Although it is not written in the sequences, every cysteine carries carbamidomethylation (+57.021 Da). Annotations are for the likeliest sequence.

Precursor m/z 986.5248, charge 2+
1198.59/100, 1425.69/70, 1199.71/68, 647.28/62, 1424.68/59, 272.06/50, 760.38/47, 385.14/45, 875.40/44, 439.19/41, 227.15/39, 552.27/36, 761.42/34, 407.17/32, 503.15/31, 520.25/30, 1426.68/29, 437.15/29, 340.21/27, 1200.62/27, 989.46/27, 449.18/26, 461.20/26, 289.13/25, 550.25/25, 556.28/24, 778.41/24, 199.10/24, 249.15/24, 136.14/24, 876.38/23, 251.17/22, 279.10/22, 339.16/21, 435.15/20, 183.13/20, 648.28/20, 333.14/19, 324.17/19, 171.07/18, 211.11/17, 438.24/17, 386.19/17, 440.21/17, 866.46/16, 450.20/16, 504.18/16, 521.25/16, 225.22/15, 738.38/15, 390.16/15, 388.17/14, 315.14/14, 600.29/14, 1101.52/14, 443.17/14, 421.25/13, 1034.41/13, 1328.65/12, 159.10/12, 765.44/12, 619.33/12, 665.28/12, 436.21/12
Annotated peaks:
- 1198.59: y10
- 1199.71: y10 isotope
- 647.28: y5
- 1424.68: y12
- 760.38: y6
- 385.14: b4
- 875.40: y7
- 520.25: a5
- 461.20: y4
- 136.14: immonium Y
- 876.38: y7 isotope
- 648.28: y5 isotope
- 333.14: y3
- 171.07: b2
- 386.19: b4 isotope
- 315.14: y3-H2O
- 1101.52: y9
- 443.17: y4-H2O
- 159.10: immonium W
Peptide: IGVDYPEPIIDLWQSVK (99%)
PTMs: none | Theoretical neutral mass: 1971.0353 Da | Precursor mass error: -0.1 ppm | Intensity explained: 39% | Backbone bonds with an ion: 10 of 16 | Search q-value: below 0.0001 | Protein's organism: Trichodesmium erythraeum | Neutral mass: 1971.035 Da

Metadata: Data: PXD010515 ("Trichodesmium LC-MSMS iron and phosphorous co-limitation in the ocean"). Biological source: Trichodesmium erythraeum IMS101. Experimental condition: strain: IMS101. Proteolytic enzyme: trypsin. Spectrometer: Orbitrap Fusion. Fragment m/z values are accurate only to about 0.5.